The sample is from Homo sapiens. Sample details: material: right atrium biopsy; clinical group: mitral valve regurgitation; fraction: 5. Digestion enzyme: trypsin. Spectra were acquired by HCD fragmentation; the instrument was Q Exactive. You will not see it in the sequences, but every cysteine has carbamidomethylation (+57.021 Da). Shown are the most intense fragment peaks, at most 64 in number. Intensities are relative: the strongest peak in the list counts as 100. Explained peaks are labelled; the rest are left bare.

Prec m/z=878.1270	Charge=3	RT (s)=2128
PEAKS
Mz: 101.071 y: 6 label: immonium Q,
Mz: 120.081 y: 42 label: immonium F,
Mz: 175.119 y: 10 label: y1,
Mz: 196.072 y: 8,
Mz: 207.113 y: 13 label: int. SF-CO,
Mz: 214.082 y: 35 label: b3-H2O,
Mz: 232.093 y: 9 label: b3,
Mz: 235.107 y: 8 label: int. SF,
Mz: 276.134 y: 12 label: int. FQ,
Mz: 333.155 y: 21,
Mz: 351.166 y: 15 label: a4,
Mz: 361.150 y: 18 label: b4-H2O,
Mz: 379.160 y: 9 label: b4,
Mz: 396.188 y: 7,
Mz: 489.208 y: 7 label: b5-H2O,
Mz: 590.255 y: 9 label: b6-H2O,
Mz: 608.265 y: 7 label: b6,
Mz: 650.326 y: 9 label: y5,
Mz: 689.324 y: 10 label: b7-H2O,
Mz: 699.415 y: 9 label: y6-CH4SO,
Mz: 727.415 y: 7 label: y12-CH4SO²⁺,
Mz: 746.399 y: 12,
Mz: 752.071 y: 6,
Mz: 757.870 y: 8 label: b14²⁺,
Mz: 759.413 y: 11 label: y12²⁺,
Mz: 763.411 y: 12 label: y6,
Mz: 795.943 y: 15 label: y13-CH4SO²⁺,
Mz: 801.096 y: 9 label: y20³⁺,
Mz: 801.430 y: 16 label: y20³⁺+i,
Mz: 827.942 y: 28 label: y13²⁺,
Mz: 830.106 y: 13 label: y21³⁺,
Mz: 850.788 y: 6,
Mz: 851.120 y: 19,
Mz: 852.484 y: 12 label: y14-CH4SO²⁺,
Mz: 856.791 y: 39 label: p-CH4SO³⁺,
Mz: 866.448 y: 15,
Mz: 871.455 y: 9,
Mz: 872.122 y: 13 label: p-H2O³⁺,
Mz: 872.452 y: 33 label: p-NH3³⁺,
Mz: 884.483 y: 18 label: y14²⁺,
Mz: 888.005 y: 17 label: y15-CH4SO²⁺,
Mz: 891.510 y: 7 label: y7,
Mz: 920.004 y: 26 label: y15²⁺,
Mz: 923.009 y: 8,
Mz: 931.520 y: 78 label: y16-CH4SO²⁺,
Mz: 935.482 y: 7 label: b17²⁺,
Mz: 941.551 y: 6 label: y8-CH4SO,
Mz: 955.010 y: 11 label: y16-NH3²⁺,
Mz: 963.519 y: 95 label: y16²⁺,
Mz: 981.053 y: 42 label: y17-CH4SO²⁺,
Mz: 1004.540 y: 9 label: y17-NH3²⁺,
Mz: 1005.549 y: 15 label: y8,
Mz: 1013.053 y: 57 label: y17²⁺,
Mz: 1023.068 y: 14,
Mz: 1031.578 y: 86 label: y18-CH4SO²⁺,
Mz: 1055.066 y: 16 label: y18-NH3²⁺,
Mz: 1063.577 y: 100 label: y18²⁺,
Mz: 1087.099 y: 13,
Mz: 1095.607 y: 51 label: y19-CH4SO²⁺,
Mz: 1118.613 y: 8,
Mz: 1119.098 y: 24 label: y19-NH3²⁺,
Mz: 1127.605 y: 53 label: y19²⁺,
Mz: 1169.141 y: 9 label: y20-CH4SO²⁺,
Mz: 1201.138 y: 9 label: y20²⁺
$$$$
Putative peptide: GSSFQTVSALHRENLNKLM[+15.9949]TNLR (prob. 99%)
PTMs: oxidation on M19 | Chemical formula: C111H186N36O36S | Share of listed intensity explained: 89% | Backbone bonds with an ion: 16 of 22 | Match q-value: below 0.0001 | Neutral mass: 2631.359 Da